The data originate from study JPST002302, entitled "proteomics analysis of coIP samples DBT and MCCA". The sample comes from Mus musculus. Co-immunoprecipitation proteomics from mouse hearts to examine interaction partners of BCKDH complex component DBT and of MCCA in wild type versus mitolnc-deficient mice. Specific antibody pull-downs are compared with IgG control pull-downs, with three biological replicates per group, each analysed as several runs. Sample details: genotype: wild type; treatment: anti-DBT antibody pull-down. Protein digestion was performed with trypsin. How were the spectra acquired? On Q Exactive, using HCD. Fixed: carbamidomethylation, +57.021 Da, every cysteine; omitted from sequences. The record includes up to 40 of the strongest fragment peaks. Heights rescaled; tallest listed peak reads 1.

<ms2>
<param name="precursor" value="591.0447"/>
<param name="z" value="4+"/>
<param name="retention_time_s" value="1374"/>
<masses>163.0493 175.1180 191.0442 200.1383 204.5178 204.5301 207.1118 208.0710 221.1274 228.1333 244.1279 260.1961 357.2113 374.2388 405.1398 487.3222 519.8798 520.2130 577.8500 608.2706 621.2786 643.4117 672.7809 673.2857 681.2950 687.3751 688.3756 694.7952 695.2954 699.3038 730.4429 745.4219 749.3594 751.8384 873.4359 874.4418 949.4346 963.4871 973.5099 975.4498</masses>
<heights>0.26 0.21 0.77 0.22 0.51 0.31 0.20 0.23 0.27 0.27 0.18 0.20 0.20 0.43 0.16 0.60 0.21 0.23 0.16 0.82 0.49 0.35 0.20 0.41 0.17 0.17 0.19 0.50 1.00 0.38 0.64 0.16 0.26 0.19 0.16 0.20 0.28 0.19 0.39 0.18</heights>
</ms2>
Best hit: not identified
Measured neutral mass: 2360.150 Da